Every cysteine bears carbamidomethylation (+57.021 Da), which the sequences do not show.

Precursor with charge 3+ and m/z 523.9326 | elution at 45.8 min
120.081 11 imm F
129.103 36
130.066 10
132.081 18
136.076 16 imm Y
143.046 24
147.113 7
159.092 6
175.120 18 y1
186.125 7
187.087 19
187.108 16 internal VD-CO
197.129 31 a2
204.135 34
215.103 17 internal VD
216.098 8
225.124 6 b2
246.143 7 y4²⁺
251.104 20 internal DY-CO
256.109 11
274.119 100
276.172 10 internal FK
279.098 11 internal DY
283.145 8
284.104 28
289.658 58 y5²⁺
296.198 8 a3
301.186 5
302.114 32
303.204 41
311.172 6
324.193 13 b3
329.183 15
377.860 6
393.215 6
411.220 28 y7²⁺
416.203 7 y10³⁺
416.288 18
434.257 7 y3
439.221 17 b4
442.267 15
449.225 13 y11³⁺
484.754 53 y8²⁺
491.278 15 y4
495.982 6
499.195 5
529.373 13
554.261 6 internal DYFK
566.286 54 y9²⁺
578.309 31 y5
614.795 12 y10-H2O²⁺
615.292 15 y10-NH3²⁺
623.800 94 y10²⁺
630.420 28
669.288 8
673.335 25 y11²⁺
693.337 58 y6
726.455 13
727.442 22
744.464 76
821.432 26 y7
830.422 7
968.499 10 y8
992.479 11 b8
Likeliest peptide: (-17.03)-QLVDYFKDSGMKR (near certain)
Elemental formula: C70H108N18O21S; Monoisotopic mass: 1568.7657 Da; Mass error: +6.5 ppm; Explained intensity: 53%; From protein: FERM, ARHGEF and pleckstrin domain-containing protein 2 (FARP2, O94887); Protein's organism: Homo sapiens; Neutral mass: 1568.776 Da

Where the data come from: The sample originates from Homo sapiens. Digestion was done with trypsin. Ion dissociation was performed by HCD.